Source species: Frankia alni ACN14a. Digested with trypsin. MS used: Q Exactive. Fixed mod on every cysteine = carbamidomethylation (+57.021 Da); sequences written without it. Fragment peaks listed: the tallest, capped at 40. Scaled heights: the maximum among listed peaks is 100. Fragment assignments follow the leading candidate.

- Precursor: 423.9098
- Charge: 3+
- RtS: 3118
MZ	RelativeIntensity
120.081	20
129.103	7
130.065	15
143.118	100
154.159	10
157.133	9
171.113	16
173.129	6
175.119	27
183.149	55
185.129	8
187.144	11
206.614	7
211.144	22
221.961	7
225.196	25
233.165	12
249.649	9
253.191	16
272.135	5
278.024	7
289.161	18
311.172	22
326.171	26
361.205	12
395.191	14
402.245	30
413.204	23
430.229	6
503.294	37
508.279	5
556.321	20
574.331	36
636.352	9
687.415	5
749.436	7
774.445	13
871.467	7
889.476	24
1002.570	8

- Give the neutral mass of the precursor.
  Mass (neutral) 1268.708 Da, computed as (m/z − 1.00728) × 3.

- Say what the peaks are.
    143.118 a2
  157.133 internal IA-28
  171.113 b2
  175.119 y1
  183.149 internal IP-28
  185.129 internal IA
  211.144 internal IP
  272.135 y2-17
  289.161 y2
  326.171 internal PLD
  402.245 y3
  413.204 internal PLDS
  503.294 y4
  556.321 y5-18
  574.331 y5
  687.415 y6
  774.445 y7
  871.467 y8-18
  889.476 y8

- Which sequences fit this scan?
  GIPLDSIATLNR (high, 99%)